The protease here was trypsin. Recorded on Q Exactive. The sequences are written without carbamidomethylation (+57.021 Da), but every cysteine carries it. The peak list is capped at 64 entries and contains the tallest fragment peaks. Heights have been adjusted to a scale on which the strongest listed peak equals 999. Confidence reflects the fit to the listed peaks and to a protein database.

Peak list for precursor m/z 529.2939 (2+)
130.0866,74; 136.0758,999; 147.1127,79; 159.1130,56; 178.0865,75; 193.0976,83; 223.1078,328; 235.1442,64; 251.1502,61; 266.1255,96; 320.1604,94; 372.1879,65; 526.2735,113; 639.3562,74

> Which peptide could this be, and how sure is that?
VGYVLHQNK [firm]

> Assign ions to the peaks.
y1-NH3 = 130.09, Y immonium = 136.08, y1 = 147.11, LH internal = 251.15, HQ internal = 266.13, b3 = 320.16, y3-NH3 = 372.19, y4 = 526.27, y5 = 639.36

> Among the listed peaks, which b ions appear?
b3.

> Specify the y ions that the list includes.
y1, y4 and y5.